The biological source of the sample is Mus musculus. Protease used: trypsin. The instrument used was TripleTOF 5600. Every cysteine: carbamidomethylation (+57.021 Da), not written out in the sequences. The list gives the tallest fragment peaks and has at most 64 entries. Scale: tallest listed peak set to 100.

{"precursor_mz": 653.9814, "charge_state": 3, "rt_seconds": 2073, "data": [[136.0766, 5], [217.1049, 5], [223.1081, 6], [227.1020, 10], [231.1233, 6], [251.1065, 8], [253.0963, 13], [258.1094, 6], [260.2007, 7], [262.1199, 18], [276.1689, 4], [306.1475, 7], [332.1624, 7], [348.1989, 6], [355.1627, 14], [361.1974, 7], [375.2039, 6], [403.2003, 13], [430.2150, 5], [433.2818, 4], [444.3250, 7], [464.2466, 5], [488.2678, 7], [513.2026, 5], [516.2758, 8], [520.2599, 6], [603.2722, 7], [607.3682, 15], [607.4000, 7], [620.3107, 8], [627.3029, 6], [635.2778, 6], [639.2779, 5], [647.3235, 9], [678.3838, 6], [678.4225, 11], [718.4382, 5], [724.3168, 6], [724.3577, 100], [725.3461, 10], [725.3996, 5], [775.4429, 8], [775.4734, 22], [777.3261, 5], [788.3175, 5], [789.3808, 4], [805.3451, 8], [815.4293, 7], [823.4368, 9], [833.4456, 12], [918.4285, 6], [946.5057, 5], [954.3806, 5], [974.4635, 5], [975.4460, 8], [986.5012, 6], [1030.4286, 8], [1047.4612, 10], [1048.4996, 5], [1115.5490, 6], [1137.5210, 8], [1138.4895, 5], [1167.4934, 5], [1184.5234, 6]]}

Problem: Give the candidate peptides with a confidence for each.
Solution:
#1 FNVSATPEQYVPYSTTR | 99%

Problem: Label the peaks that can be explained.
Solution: imm(Y) at 136.0766; b2 at 262.1199; y2 at 276.1689; internal PEQ at 355.1627; b4-H2O at 430.2150; y4 at 464.2466; b6-NH3 at 603.2722; b6 at 620.3107; y5 at 627.3029; y6 at 724.3577; y7 at 823.4368; b9 at 974.4635; y8 at 986.5012; b10 at 1137.5210

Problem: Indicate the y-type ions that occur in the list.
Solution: y2, y4, y5, y6, y7 and y8.